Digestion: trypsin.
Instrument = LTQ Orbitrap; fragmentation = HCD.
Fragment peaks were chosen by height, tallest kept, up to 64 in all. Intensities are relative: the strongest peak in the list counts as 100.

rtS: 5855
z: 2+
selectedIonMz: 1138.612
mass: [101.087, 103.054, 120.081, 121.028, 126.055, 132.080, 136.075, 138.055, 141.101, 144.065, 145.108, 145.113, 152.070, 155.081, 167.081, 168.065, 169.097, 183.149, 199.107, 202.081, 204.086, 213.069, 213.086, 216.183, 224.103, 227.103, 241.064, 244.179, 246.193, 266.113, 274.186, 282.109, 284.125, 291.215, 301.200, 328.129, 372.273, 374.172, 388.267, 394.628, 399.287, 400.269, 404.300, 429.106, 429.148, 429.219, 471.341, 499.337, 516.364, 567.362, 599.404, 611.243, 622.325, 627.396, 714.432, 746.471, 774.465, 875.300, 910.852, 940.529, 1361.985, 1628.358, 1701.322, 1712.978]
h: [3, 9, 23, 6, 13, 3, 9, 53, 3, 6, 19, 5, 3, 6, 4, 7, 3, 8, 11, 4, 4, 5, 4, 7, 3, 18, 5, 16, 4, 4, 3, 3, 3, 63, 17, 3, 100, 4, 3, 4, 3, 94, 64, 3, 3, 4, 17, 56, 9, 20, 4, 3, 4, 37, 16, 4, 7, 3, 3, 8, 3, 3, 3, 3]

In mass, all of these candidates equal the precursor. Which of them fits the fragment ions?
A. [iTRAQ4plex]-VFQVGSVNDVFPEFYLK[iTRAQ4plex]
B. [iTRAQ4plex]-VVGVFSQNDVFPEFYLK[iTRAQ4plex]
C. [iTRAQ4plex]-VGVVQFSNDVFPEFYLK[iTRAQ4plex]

C, [iTRAQ4plex]-VGVVQFSNDVFPEFYLK[iTRAQ4plex]. b and y ions with a match: 6 for A, 8 for B and 11 for C.

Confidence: 0.99
Peak labels:
372.273 a(3)
400.269 b(3)
404.300 y(2)
291.215 y(1)
499.337 b(4)
627.396 b(5)
120.081 imm(F)
567.362 y(3)
145.108 intact tag
227.103 int PE
301.200 b(2)
471.341 a(4)
714.432 y(4)
244.179 b(1)
199.107 int PE-CO
136.075 imm(Y)
940.529 y(6)
774.465 b(6)
216.183 a(1)
746.471 a(6)
202.081 int SN
374.172 int FPE
599.404 a(5)
274.186 y(1)-NH3